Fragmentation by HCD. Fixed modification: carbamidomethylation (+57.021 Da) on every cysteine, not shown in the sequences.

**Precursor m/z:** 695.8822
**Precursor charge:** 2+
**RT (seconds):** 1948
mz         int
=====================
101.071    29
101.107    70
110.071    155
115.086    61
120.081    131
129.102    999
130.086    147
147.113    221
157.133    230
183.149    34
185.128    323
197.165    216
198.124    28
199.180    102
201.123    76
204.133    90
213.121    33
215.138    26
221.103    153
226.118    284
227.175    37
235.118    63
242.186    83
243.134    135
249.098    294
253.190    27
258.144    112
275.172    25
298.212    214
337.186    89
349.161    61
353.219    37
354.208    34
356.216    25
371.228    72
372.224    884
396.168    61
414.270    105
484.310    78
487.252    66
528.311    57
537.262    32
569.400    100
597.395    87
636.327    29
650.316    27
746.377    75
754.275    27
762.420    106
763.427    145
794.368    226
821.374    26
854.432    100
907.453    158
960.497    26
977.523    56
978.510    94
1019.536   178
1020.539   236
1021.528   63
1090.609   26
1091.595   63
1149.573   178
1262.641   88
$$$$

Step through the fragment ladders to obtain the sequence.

The 2+ precursor ion, m/z 695.8822, has neutral mass 1389.750 Da.

With water plus a proton (19.018) as the starting point, the y ladder from the C-terminus reads:
y1 147.113: +128.095 = K
y2 275.172: +128.059 = Q
y3 372.224: +97.052 = P
y4 487.252: +115.028 = D
y5 650.316: +163.064 = Y
y7 794.368: +144.052 = a gap consistent with G + S
y8 907.453: +113.085 = L/I
y9 1020.539: +113.086 = L/I
y10 1149.573: +129.034 = E
y11 1262.641: +113.068 = L/I
Remaining mass between the last y ion and MH+: 128.12 = K

b-ion series, N-terminus onward, starting at 1.007 (a proton):
b2 242.186: +241.179 = a gap consistent with K + L/I
b3 371.228: +129.042 = E
b4 484.310: +113.082 = L/I
b5 597.395: +113.085 = L/I
b? 1019.536: +422.141 = an unread stretch
Between the last b ion and the whole peptide (MH+ - H2O): 353.21 = an unread stretch

Sequence with mass gaps: KLELL<gap 144.052>YDPQK. Mass does not tell L from I, so L stands for either.

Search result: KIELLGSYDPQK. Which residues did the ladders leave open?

- GS: calculated 144.053, observed 144.052
Calculated mass 1389.750 Da; observed 1389.750 Da.

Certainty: 99%
Annotation:
| m/z | ion |
|---|---|
| 147.113 | y1 +K |
| 275.172 | y2 +Q |
| 372.224 | y3 +P |
| 487.252 | y4 +D |
| 650.316 | y5 +Y |
| 794.368 | y7 +GS |
| 907.453 | y8 +L |
| 1020.539 | y9 +L |
| 1149.573 | y10 +E |
| 1262.641 | y11 +I |
| 242.186 | b2 +KI |
| 371.228 | b3 +E |
| 484.310 | b4 +L |
| 597.395 | b5 +L |
| 1019.536 | b9 |
| 129.102 | y1-18 |
| 130.086 | y1-17 |
| 258.144 | y2-17 |
| 353.219 | b3-18 |
| 354.208 | b3-17 |
| 101.107 | a1 |
| 569.400 | a5 |
| 356.216 | internal IEL |
| 101.071 | immonium Q |